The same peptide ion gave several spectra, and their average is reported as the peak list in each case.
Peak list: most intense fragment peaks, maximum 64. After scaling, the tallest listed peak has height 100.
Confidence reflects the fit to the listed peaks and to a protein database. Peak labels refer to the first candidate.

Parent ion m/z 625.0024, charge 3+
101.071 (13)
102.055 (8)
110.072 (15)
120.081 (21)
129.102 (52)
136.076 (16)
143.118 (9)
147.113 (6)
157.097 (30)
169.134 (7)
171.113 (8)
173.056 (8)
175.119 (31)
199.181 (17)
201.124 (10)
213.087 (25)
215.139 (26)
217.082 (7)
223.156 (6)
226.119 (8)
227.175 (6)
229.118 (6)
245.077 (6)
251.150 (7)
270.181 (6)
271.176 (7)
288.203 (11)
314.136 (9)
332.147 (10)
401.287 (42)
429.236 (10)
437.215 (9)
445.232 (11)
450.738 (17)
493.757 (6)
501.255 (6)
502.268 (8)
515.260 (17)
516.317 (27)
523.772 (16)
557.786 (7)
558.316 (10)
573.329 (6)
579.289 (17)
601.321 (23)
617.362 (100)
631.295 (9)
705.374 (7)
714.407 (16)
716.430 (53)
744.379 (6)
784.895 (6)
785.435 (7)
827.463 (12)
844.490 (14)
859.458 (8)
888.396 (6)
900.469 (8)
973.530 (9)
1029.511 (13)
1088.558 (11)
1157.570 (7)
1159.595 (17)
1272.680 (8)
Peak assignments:
175.119 → y1
288.203 → y2
401.287 → y3
516.317 → y4
617.362 → y5
716.430 → y6
844.490 → y7
973.530 → y8
1088.558 → y9
1159.595 → y10
1272.680 → y11
705.374 → y12²⁺
157.097 → b1
270.181 → b2
601.321 → b5
714.407 → b6
785.435 → b7
900.469 → b8
450.738 → b8²⁺
1029.511 → b9
515.260 → b9²⁺
1157.570 → b10
579.289 → b10²⁺
271.176 → y2-NH3
827.463 → y7-NH3
784.895 → b14-NH3²⁺
129.102 → a1
573.329 → a5
143.118 → internal IG-CO
171.113 → internal IG
199.181 → internal IL-CO
201.124 → internal VT
217.082 → internal TD
223.156 → internal HI-CO
227.175 → internal IL
229.118 → internal DI
245.077 → internal DE
251.150 → internal HI
332.147 → internal GHH
429.236 → internal VTDI
437.215 → internal HIAD
445.232 → internal IGHH
101.071 → Imm-Q
102.055 → Imm-E
110.072 → Imm-H
First choice: [+43.0058]-LIGHHIADEQVTDILR
Match probability: 99%
Bonds covered: 14 of 15
Protein: Phenylalanine--tRNA ligase beta subunit (pheT, P07395)
Location: 416-431
Taxon: Escherichia coli
Stretches of unproven order: G3-H4

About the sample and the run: In terms of species, the sample is from Escherichia coli. Dissociation method: HCD.